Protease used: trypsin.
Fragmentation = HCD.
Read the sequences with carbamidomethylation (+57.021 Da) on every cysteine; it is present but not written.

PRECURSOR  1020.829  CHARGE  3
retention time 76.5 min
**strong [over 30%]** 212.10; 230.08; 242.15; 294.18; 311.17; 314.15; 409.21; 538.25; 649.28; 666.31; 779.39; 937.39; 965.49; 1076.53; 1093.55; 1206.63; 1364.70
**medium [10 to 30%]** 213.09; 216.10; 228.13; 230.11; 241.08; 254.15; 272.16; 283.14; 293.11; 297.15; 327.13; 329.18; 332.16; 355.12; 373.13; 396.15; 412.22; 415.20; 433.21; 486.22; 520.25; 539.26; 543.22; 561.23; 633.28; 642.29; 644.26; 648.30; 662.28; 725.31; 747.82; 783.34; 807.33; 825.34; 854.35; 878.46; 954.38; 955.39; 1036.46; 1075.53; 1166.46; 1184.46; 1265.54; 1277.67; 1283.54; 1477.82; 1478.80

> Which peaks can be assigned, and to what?
294.18 -> y2 +FK, 409.21 -> y3 +D, 538.25 -> y4 +E, 666.31 -> y5 +Q, 779.39 -> y6 +L, 878.46 -> y7 +V, 965.49 -> y8 +S, 1093.55 -> y9 +Q, 1206.63 -> y10 +L, 1277.67 -> y11 +A, 1364.70 -> y12 +S, 230.08 -> b2 +ND, 327.13 -> b3 +P, 561.23 -> b5 +SF, 662.28 -> b6 +T, 825.34 -> b7 +Y, 954.38 -> b8 +E, 1184.46 -> b10 +ET, 1283.54 -> b11 +V, 648.30 -> y5-18, 649.28 -> y5-17, 1076.53 -> y9-17, 396.15 -> b4-18, 543.22 -> b5-18, 644.26 -> b6-18, 807.33 -> b7-18, 1166.46 -> b10-18, 212.10 -> internal QT-18, 213.09 -> internal DP, 216.10 -> internal QS, 228.13 -> internal VQ, 230.11 -> internal QT, 242.15 -> internal LQ, 254.15 -> internal AIS-18, 272.16 -> internal AIS, 293.11 -> internal YE, 311.17 -> internal TVQ-18, 314.15 -> internal PSF-18, 329.18 -> internal TVQ, 332.16 -> internal PSF, 355.12 -> internal QED-18, 373.13 -> internal QED, 433.21 -> internal PSFT, 486.22 -> internal LQED, 725.31 -> internal PSFTYE

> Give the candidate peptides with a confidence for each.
{"NDPSFTYEETVQTAISALQSVLQEDFK": "firm"}

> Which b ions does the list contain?
b2, b3, b5, b6, b7, b8, b10 and b11.